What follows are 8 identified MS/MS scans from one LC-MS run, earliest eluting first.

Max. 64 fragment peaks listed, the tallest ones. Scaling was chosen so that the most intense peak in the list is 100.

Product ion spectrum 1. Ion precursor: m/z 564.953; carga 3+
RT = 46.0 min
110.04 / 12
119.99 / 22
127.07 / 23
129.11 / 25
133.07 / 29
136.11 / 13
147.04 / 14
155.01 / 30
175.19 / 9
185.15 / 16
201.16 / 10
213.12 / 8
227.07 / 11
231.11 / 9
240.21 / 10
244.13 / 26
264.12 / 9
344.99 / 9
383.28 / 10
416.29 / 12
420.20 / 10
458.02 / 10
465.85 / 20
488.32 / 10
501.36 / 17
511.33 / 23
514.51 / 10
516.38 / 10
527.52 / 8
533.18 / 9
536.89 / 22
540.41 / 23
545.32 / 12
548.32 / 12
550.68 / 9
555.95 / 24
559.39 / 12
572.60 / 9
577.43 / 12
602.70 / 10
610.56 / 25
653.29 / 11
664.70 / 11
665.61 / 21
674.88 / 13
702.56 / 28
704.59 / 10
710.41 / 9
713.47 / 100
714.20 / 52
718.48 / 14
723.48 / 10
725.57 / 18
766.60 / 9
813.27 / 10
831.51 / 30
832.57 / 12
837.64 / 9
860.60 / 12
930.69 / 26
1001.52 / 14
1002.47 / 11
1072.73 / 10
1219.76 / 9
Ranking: {"DQTEFAAVEADKQLK": "confident"}
Matched intensity: 37%
Fragment matches:
110.04 / 12 [n/a]
119.99 / 22 [imm(F)]
127.07 / 23 [n/a]
129.11 / 25 [y1-H2O]
133.07 / 29 [n/a]
136.11 / 13 [n/a]
147.04 / 14 [y1]
155.01 / 30 [n/a]
175.19 / 9 [n/a]
185.15 / 16 [n/a]
201.16 / 10 [n/a]
213.12 / 8 [n/a]
227.07 / 11 [b2-NH3]
231.11 / 9 [n/a]
240.21 / 10 [n/a]
244.13 / 26 [b2]
264.12 / 9 [n/a]
344.99 / 9 [b3]
383.28 / 10 [n/a]
416.29 / 12 [y7^2]
420.20 / 10 [n/a]
458.02 / 10 [n/a]
465.85 / 20 [y8^2]
488.32 / 10 [n/a]
501.36 / 17 [y9^2]
511.33 / 23 [n/a]
514.51 / 10 [n/a]
516.38 / 10 [y4]
527.52 / 8 [n/a]
533.18 / 9 [n/a]
536.89 / 22 [y10^2]
540.41 / 23 [n/a]
545.32 / 12 [n/a]
548.32 / 12 [n/a]
550.68 / 9 [n/a]
555.95 / 24 [n/a]
559.39 / 12 [n/a]
572.60 / 9 [n/a]
577.43 / 12 [n/a]
602.70 / 10 [n/a]
610.56 / 25 [y11^2]
653.29 / 11 [b12^2]
664.70 / 11 [n/a]
665.61 / 21 [n/a]
674.88 / 13 [y12^2]
702.56 / 28 [y6]
704.59 / 10 [n/a]
710.41 / 9 [n/a]
713.47 / 100 [n/a]
714.20 / 52 [n/a]
718.48 / 14 [n/a]
723.48 / 10 [n/a]
725.57 / 18 [y13^2]
766.60 / 9 [n/a]
813.27 / 10 [n/a]
831.51 / 30 [y7]
832.57 / 12 [y7 iso1]
837.64 / 9 [n/a]
860.60 / 12 [n/a]
930.69 / 26 [y8]
1001.52 / 14 [y9]
1002.47 / 11 [y9 iso1]
1072.73 / 10 [y10]
1219.76 / 9 [y11]

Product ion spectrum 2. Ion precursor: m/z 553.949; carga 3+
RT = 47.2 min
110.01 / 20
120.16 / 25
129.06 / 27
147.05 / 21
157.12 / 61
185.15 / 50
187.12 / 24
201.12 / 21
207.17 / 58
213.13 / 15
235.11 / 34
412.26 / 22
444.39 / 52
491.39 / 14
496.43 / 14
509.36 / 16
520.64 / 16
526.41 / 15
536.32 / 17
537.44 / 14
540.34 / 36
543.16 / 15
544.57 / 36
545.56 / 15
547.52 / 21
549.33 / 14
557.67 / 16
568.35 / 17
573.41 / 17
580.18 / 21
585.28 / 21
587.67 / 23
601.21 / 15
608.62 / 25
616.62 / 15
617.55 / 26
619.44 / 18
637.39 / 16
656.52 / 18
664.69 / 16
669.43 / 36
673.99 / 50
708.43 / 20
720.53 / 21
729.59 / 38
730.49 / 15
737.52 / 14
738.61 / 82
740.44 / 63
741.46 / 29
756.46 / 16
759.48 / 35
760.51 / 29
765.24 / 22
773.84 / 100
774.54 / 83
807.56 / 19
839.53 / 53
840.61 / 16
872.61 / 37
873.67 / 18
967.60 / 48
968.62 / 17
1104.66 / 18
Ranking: {"IAELEHQVAEYTTR": "confident"}
Matched intensity: 40%
Fragment matches:
110.01 / 20 [imm(H)]
120.16 / 25 [n/a]
129.06 / 27 [n/a]
147.05 / 21 [n/a]
157.12 / 61 [a2 or y1-H2O]
185.15 / 50 [b2]
187.12 / 24 [n/a]
201.12 / 21 [n/a]
207.17 / 58 [n/a]
213.13 / 15 [n/a]
235.11 / 34 [n/a]
412.26 / 22 [n/a]
444.39 / 52 [n/a]
491.39 / 14 [n/a]
496.43 / 14 [b9^2]
509.36 / 16 [n/a]
520.64 / 16 [n/a]
526.41 / 15 [n/a]
536.32 / 17 [n/a]
537.44 / 14 [n/a]
540.34 / 36 [y4]
543.16 / 15 [n/a]
544.57 / 36 [n/a]
545.56 / 15 [n/a]
547.52 / 21 [n/a]
549.33 / 14 [n/a]
557.67 / 16 [n/a]
568.35 / 17 [n/a]
573.41 / 17 [n/a]
580.18 / 21 [n/a]
585.28 / 21 [n/a]
587.67 / 23 [n/a]
601.21 / 15 [n/a]
608.62 / 25 [n/a]
616.62 / 15 [n/a]
617.55 / 26 [y10^2]
619.44 / 18 [n/a]
637.39 / 16 [n/a]
656.52 / 18 [n/a]
664.69 / 16 [n/a]
669.43 / 36 [y5]
673.99 / 50 [y11^2]
708.43 / 20 [n/a]
720.53 / 21 [n/a]
729.59 / 38 [n/a]
730.49 / 15 [n/a]
737.52 / 14 [n/a]
738.61 / 82 [y12^2]
740.44 / 63 [y6]
741.46 / 29 [y6 iso1]
756.46 / 16 [n/a]
759.48 / 35 [n/a]
760.51 / 29 [n/a]
765.24 / 22 [n/a]
773.84 / 100 [y13^2]
774.54 / 83 [n/a]
807.56 / 19 [n/a]
839.53 / 53 [y7]
840.61 / 16 [y7 iso1]
872.61 / 37 [n/a]
873.67 / 18 [n/a]
967.60 / 48 [y8]
968.62 / 17 [y8 iso1]
1104.66 / 18 [y9]

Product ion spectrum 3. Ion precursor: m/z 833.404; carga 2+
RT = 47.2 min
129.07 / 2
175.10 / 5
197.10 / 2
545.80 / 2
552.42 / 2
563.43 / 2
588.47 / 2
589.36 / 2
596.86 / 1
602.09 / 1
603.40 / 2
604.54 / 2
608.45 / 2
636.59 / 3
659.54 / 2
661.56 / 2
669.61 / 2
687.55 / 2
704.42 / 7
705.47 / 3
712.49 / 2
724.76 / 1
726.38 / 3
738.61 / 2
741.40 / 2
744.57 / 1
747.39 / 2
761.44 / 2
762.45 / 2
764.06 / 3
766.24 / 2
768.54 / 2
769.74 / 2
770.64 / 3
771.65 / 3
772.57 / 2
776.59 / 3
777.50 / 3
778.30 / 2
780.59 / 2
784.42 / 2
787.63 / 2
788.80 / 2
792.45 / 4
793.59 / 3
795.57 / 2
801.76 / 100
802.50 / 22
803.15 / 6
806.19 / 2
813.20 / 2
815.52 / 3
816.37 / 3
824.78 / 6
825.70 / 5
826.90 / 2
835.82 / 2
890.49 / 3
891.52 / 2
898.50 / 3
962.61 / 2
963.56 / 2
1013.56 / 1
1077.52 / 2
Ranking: {"GRVFEDADNVAM[Oxidation]AVR": "fairly confident"}
Matched intensity: 10%
Fragment matches:
129.07 / 2 [n/a]
175.10 / 5 [y1]
197.10 / 2 [n/a]
545.80 / 2 [n/a]
552.42 / 2 [n/a]
563.43 / 2 [n/a]
588.47 / 2 [n/a]
589.36 / 2 [b5]
596.86 / 1 [n/a]
602.09 / 1 [n/a]
603.40 / 2 [n/a]
604.54 / 2 [n/a]
608.45 / 2 [n/a]
636.59 / 3 [n/a]
659.54 / 2 [n/a]
661.56 / 2 [n/a]
669.61 / 2 [n/a]
687.55 / 2 [n/a]
704.42 / 7 [b6]
705.47 / 3 [b6 iso1]
712.49 / 2 [n/a]
724.76 / 1 [n/a]
726.38 / 3 [n/a]
738.61 / 2 [n/a]
741.40 / 2 [n/a]
744.57 / 1 [n/a]
747.39 / 2 [n/a]
761.44 / 2 [n/a]
762.45 / 2 [n/a]
764.06 / 3 [n/a]
766.24 / 2 [n/a]
768.54 / 2 [n/a]
769.74 / 2 [n/a]
770.64 / 3 [n/a]
771.65 / 3 [n/a]
772.57 / 2 [n/a]
776.59 / 3 [y7]
777.50 / 3 [n/a]
778.30 / 2 [n/a]
780.59 / 2 [n/a]
784.42 / 2 [n/a]
787.63 / 2 [n/a]
788.80 / 2 [n/a]
792.45 / 4 [n/a]
793.59 / 3 [n/a]
795.57 / 2 [n/a]
801.76 / 100 [n/a]
802.50 / 22 [n/a]
803.15 / 6 [n/a]
806.19 / 2 [n/a]
813.20 / 2 [n/a]
815.52 / 3 [n/a]
816.37 / 3 [n/a]
824.78 / 6 [n/a]
825.70 / 5 [n/a]
826.90 / 2 [n/a]
835.82 / 2 [n/a]
890.49 / 3 [b8]
891.52 / 2 [n/a]
898.50 / 3 [n/a]
962.61 / 2 [y9]
963.56 / 2 [y9 iso1]
1013.56 / 1 [n/a]
1077.52 / 2 [n/a]

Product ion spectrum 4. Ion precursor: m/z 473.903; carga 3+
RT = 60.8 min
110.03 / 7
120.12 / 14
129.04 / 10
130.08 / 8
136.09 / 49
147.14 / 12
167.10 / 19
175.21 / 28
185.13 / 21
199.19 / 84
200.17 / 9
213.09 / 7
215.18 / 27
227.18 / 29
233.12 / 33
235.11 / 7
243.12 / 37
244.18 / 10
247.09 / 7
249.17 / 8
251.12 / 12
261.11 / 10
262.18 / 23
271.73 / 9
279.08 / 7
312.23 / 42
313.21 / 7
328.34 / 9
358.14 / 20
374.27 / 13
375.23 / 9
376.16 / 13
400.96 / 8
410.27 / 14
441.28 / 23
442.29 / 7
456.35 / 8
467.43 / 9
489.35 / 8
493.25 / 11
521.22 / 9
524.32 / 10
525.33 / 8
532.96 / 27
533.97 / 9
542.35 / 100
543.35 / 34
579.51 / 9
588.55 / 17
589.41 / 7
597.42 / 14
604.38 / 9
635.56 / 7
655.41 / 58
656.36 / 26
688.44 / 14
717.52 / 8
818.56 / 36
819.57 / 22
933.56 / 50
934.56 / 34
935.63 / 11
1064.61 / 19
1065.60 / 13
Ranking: {"LLEMDYLTEHR": "confident"}
Matched intensity: 60%
Fragment matches:
110.03 / 7 [imm(H)]
120.12 / 14 [n/a]
129.04 / 10 [n/a]
130.08 / 8 [n/a]
136.09 / 49 [imm(Y)]
147.14 / 12 [n/a]
167.10 / 19 [n/a]
175.21 / 28 [y1]
185.13 / 21 [n/a]
199.19 / 84 [a2]
200.17 / 9 [n/a]
213.09 / 7 [n/a]
215.18 / 27 [n/a]
227.18 / 29 [b2]
233.12 / 33 [n/a]
235.11 / 7 [n/a]
243.12 / 37 [n/a]
244.18 / 10 [n/a]
247.09 / 7 [n/a]
249.17 / 8 [n/a]
251.12 / 12 [n/a]
261.11 / 10 [n/a]
262.18 / 23 [n/a]
271.73 / 9 [y4^2]
279.08 / 7 [n/a]
312.23 / 42 [y2]
313.21 / 7 [n/a]
328.34 / 9 [a3 or y5^2]
358.14 / 20 [n/a]
374.27 / 13 [b6-H2O^2]
375.23 / 9 [n/a]
376.16 / 13 [n/a]
400.96 / 8 [y6-H2O^2]
410.27 / 14 [n/a]
441.28 / 23 [y3]
442.29 / 7 [y3 iso1]
456.35 / 8 [n/a]
467.43 / 9 [y7^2]
489.35 / 8 [n/a]
493.25 / 11 [n/a]
521.22 / 9 [n/a]
524.32 / 10 [n/a]
525.33 / 8 [n/a]
532.96 / 27 [y8^2]
533.97 / 9 [n/a]
542.35 / 100 [y4]
543.35 / 34 [y4 iso1]
579.51 / 9 [n/a]
588.55 / 17 [n/a]
589.41 / 7 [n/a]
597.42 / 14 [y9^2]
604.38 / 9 [n/a]
635.56 / 7 [n/a]
655.41 / 58 [y5]
656.36 / 26 [y5 iso1]
688.44 / 14 [n/a]
717.52 / 8 [n/a]
818.56 / 36 [y6]
819.57 / 22 [y6 iso1]
933.56 / 50 [y7]
934.56 / 34 [y7 iso1]
935.63 / 11 [n/a]
1064.61 / 19 [y8]
1065.60 / 13 [y8 iso1]

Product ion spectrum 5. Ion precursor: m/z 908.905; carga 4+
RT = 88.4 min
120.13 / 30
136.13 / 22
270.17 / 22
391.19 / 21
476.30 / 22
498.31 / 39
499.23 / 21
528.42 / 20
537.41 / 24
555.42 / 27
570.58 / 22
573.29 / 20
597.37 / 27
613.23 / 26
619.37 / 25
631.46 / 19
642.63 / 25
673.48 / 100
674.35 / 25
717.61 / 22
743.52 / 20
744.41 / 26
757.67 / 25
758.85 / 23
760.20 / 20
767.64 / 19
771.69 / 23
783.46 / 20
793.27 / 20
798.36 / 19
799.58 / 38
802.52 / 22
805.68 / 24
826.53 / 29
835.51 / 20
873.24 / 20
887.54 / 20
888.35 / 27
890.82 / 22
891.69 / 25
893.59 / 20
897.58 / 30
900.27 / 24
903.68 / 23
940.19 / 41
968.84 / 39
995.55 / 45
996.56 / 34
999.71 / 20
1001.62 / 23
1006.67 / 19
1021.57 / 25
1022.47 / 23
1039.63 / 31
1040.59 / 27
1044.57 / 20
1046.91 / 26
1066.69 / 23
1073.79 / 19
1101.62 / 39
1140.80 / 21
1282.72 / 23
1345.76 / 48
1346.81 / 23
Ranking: {"YGFNENNTVTC[Carbamidomethyl]QIGVGPDFSSPM[Oxidation]GFANDVYSTK": "fairly confident"}
Matched intensity: 35%
Fragment matches:
120.13 / 30 [imm(F)]
136.13 / 22 [imm(Y)]
270.17 / 22 [n/a]
391.19 / 21 [n/a]
476.30 / 22 [n/a]
498.31 / 39 [y4]
499.23 / 21 [n/a]
528.42 / 20 [n/a]
537.41 / 24 [n/a]
555.42 / 27 [n/a]
570.58 / 22 [n/a]
573.29 / 20 [n/a]
597.37 / 27 [y5]
613.23 / 26 [n/a]
619.37 / 25 [n/a]
631.46 / 19 [n/a]
642.63 / 25 [n/a]
673.48 / 100 [y12^2]
674.35 / 25 [n/a]
717.61 / 22 [n/a]
743.52 / 20 [n/a]
744.41 / 26 [n/a]
757.67 / 25 [n/a]
758.85 / 23 [n/a]
760.20 / 20 [n/a]
767.64 / 19 [n/a]
771.69 / 23 [n/a]
783.46 / 20 [n/a]
793.27 / 20 [n/a]
798.36 / 19 [n/a]
799.58 / 38 [n/a]
802.52 / 22 [n/a]
805.68 / 24 [n/a]
826.53 / 29 [y7]
835.51 / 20 [n/a]
873.24 / 20 [n/a]
887.54 / 20 [n/a]
888.35 / 27 [n/a]
890.82 / 22 [n/a]
891.69 / 25 [y16^2]
893.59 / 20 [n/a]
897.58 / 30 [y8]
900.27 / 24 [n/a]
903.68 / 23 [n/a]
940.19 / 41 [y17^2]
968.84 / 39 [y18^2]
995.55 / 45 [n/a]
996.56 / 34 [n/a]
999.71 / 20 [n/a]
1001.62 / 23 [n/a]
1006.67 / 19 [n/a]
1021.57 / 25 [b9-H2O]
1022.47 / 23 [n/a]
1039.63 / 31 [b9]
1040.59 / 27 [n/a]
1044.57 / 20 [y9]
1046.91 / 26 [y20^2]
1066.69 / 23 [n/a]
1073.79 / 19 [n/a]
1101.62 / 39 [y10]
1140.80 / 21 [n/a]
1282.72 / 23 [n/a]
1345.76 / 48 [y12]
1346.81 / 23 [y12 iso1]

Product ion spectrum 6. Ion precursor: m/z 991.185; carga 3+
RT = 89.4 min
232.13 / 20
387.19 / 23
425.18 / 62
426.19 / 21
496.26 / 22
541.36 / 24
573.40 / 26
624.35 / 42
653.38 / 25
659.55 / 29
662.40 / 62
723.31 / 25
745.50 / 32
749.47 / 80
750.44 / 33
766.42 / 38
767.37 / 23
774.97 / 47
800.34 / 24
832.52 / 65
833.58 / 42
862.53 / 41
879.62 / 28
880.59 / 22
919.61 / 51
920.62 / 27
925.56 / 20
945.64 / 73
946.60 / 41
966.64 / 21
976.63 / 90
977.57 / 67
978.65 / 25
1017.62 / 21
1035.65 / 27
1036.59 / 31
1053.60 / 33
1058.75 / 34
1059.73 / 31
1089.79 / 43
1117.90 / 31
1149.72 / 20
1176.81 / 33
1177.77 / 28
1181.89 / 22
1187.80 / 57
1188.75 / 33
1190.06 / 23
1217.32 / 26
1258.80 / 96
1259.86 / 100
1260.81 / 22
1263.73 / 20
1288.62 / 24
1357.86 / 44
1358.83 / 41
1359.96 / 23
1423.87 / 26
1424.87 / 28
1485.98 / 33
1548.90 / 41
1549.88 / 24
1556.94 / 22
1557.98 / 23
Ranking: {"LSSHLDLLSSPSVSPSTSSLGGISPFSVGR": "confident"}
Matched intensity: 45%
Fragment matches:
232.13 / 20 [y2]
387.19 / 23 [n/a]
425.18 / 62 [b4]
426.19 / 21 [b4 iso1]
496.26 / 22 [n/a]
541.36 / 24 [n/a]
573.40 / 26 [n/a]
624.35 / 42 [n/a]
653.38 / 25 [b6]
659.55 / 29 [n/a]
662.40 / 62 [y6]
723.31 / 25 [n/a]
745.50 / 32 [n/a]
749.47 / 80 [y7]
750.44 / 33 [y7 iso1]
766.42 / 38 [b7]
767.37 / 23 [b7 iso1]
774.97 / 47 [y16^2]
800.34 / 24 [n/a]
832.52 / 65 [n/a]
833.58 / 42 [n/a]
862.53 / 41 [y8]
879.62 / 28 [b8]
880.59 / 22 [n/a]
919.61 / 51 [y9]
920.62 / 27 [y9 iso1]
925.56 / 20 [n/a]
945.64 / 73 [n/a]
946.60 / 41 [n/a]
966.64 / 21 [b9]
976.63 / 90 [y10]
977.57 / 67 [y10 iso1]
978.65 / 25 [n/a]
1017.62 / 21 [n/a]
1035.65 / 27 [b10-H2O]
1036.59 / 31 [n/a]
1053.60 / 33 [b10]
1058.75 / 34 [n/a]
1059.73 / 31 [n/a]
1089.79 / 43 [y11]
1117.90 / 31 [n/a]
1149.72 / 20 [n/a]
1176.81 / 33 [y12]
1177.77 / 28 [y12 iso1]
1181.89 / 22 [n/a]
1187.80 / 57 [n/a]
1188.75 / 33 [n/a]
1190.06 / 23 [n/a]
1217.32 / 26 [n/a]
1258.80 / 96 [n/a]
1259.86 / 100 [n/a]
1260.81 / 22 [n/a]
1263.73 / 20 [y13]
1288.62 / 24 [n/a]
1357.86 / 44 [n/a]
1358.83 / 41 [n/a]
1359.96 / 23 [n/a]
1423.87 / 26 [b14]
1424.87 / 28 [b14 iso1]
1485.98 / 33 [n/a]
1548.90 / 41 [y16]
1549.88 / 24 [y16 iso1]
1556.94 / 22 [n/a]
1557.98 / 23 [n/a]

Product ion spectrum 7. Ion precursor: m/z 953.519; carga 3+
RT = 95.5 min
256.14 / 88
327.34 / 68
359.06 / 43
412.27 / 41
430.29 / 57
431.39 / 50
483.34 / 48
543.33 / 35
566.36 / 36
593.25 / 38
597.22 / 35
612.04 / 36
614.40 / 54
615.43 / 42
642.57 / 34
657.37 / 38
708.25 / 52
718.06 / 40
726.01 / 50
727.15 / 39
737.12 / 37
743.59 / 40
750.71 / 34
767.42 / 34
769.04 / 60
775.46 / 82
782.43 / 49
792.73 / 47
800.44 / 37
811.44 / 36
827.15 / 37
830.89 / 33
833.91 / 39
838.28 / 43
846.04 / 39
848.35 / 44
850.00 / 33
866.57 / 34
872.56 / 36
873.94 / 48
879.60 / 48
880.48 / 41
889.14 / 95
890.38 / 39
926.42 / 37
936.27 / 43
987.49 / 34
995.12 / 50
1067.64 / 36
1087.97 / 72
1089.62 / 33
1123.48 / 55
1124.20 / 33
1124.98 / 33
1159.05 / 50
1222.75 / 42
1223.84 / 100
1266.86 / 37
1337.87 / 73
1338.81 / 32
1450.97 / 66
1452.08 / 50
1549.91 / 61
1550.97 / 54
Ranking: {"AALASEAAGQNVLLVIDGVDAHAAAAAQLK": "fairly confident"}
Matched intensity: 36%
Fragment matches:
256.14 / 88 [b3]
327.34 / 68 [b4]
359.06 / 43 [n/a]
412.27 / 41 [n/a]
430.29 / 57 [n/a]
431.39 / 50 [n/a]
483.34 / 48 [n/a]
543.33 / 35 [b6]
566.36 / 36 [n/a]
593.25 / 38 [n/a]
597.22 / 35 [n/a]
612.04 / 36 [n/a]
614.40 / 54 [b7]
615.43 / 42 [n/a]
642.57 / 34 [n/a]
657.37 / 38 [n/a]
708.25 / 52 [n/a]
718.06 / 40 [n/a]
726.01 / 50 [y15^2]
727.15 / 39 [n/a]
737.12 / 37 [n/a]
743.59 / 40 [y8]
750.71 / 34 [n/a]
767.42 / 34 [n/a]
769.04 / 60 [n/a]
775.46 / 82 [y16^2]
782.43 / 49 [n/a]
792.73 / 47 [n/a]
800.44 / 37 [n/a]
811.44 / 36 [n/a]
827.15 / 37 [n/a]
830.89 / 33 [n/a]
833.91 / 39 [n/a]
838.28 / 43 [n/a]
846.04 / 39 [n/a]
848.35 / 44 [n/a]
850.00 / 33 [n/a]
866.57 / 34 [n/a]
872.56 / 36 [n/a]
873.94 / 48 [n/a]
879.60 / 48 [n/a]
880.48 / 41 [n/a]
889.14 / 95 [n/a]
890.38 / 39 [n/a]
926.42 / 37 [n/a]
936.27 / 43 [n/a]
987.49 / 34 [n/a]
995.12 / 50 [y20^2]
1067.64 / 36 [n/a]
1087.97 / 72 [y22^2]
1089.62 / 33 [n/a]
1123.48 / 55 [y23^2]
1124.20 / 33 [n/a]
1124.98 / 33 [n/a]
1159.05 / 50 [y24^2]
1222.75 / 42 [y13]
1223.84 / 100 [n/a]
1266.86 / 37 [y26^2]
1337.87 / 73 [y14]
1338.81 / 32 [y14 iso1]
1450.97 / 66 [y15]
1452.08 / 50 [y15 iso1]
1549.91 / 61 [y16]
1550.97 / 54 [y16 iso1]

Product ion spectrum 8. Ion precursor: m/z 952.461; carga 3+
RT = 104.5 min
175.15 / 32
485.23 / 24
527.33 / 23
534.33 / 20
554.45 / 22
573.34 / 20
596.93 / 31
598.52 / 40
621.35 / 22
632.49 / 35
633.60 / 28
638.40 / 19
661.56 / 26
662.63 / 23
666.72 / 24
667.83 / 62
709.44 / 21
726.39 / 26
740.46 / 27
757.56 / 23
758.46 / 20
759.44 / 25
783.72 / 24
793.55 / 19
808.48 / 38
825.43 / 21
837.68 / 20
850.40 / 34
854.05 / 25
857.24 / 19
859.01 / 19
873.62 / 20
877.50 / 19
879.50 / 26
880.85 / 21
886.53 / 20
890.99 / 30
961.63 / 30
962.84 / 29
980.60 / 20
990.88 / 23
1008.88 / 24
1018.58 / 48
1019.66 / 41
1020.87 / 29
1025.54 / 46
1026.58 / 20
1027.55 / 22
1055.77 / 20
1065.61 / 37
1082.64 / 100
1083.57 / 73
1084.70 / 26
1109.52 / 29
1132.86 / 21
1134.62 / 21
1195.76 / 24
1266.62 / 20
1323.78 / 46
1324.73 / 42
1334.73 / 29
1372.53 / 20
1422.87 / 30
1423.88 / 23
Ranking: {"SFSESAGAAAANAGAAVVGAIGGFM[Oxidation]EGVVDR": "fairly confident"}
Matched intensity: 44%
Fragment matches:
175.15 / 32 [y1]
485.23 / 24 [n/a]
527.33 / 23 [y5-H2O]
534.33 / 20 [n/a]
554.45 / 22 [n/a]
573.34 / 20 [n/a]
596.93 / 31 [b14^2]
598.52 / 40 [y11^2]
621.35 / 22 [n/a]
632.49 / 35 [b15^2]
633.60 / 28 [n/a]
638.40 / 19 [a7]
661.56 / 26 [n/a]
662.63 / 23 [n/a]
666.72 / 24 [n/a]
667.83 / 62 [b16^2]
709.44 / 21 [a8]
726.39 / 26 [n/a]
740.46 / 27 [n/a]
757.56 / 23 [n/a]
758.46 / 20 [n/a]
759.44 / 25 [n/a]
783.72 / 24 [n/a]
793.55 / 19 [n/a]
808.48 / 38 [b9]
825.43 / 21 [n/a]
837.68 / 20 [n/a]
850.40 / 34 [n/a]
854.05 / 25 [n/a]
857.24 / 19 [n/a]
859.01 / 19 [n/a]
873.62 / 20 [n/a]
877.50 / 19 [n/a]
879.50 / 26 [b10]
880.85 / 21 [n/a]
886.53 / 20 [n/a]
890.99 / 30 [n/a]
961.63 / 30 [n/a]
962.84 / 29 [n/a]
980.60 / 20 [n/a]
990.88 / 23 [n/a]
1008.88 / 24 [n/a]
1018.58 / 48 [n/a]
1019.66 / 41 [n/a]
1020.87 / 29 [n/a]
1025.54 / 46 [y9]
1026.58 / 20 [y9 iso1]
1027.55 / 22 [n/a]
1055.77 / 20 [n/a]
1065.61 / 37 [y10-NH3]
1082.64 / 100 [y10]
1083.57 / 73 [y10 iso1]
1084.70 / 26 [n/a]
1109.52 / 29 [n/a]
1132.86 / 21 [n/a]
1134.62 / 21 [n/a]
1195.76 / 24 [y11]
1266.62 / 20 [y12]
1323.78 / 46 [y13]
1324.73 / 42 [y13 iso1]
1334.73 / 29 [b16]
1372.53 / 20 [n/a]
1422.87 / 30 [y14]
1423.88 / 23 [y14 iso1]

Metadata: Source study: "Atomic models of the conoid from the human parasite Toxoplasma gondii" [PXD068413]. Sample origin: Toxoplasma gondii. Isolated conoid preparation run on 12% Bis-Tris SDS-PAGE, lanes cut into three sections and pooled, in-gel trypsin digestion; 2 h gradient on C18 CSH nanocolumn, Orbitrap Eclipse OT-IT-HCD. The protease here was trypsin. These spectra were measured on Orbitrap Eclipse. The fragment scans are low resolution (about ±0.5 m/z).